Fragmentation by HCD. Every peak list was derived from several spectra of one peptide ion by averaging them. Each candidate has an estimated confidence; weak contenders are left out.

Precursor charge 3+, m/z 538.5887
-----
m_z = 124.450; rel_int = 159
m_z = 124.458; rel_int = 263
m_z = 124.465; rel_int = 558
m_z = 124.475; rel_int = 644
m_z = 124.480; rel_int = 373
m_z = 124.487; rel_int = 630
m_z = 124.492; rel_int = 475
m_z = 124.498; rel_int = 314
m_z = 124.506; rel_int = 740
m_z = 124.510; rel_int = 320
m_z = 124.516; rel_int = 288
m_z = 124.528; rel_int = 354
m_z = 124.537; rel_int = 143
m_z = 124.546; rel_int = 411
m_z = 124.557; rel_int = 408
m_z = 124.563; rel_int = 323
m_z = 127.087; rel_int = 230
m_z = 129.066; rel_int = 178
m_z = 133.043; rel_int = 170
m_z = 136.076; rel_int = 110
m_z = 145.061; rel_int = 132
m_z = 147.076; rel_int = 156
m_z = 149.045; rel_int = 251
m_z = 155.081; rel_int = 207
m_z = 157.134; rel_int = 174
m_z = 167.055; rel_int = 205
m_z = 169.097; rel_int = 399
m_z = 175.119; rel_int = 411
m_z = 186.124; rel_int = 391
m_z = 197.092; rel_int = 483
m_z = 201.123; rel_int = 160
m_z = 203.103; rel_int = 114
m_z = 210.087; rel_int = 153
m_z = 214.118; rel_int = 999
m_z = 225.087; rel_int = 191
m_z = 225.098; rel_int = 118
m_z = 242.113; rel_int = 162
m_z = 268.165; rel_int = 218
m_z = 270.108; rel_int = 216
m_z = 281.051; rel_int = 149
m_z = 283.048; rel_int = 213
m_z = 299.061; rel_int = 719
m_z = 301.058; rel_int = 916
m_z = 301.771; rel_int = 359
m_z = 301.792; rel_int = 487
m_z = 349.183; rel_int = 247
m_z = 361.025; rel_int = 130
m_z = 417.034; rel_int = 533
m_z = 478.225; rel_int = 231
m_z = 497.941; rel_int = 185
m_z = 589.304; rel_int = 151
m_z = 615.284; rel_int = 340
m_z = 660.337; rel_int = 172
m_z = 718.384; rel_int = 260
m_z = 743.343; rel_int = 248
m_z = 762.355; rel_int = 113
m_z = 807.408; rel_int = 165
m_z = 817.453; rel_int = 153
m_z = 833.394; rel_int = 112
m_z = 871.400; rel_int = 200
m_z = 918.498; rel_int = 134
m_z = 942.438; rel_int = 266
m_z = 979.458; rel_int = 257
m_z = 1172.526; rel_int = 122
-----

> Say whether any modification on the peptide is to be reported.
No, none to report.

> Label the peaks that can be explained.
175.12  y1 +R
349.18  y3 +SS
478.23  y4 +E
615.28  y5 +H
942.44  y8 +AQQ
1172.53  y10 +TE
214.12  b2 +VN
197.09  b2-NH3
186.12  a2

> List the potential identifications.
  VNVETEAQQHESSR | very strong

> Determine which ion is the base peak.
The identity of the m/z 214.118 peak is b2: the first 2 residues (VN), charge 1+.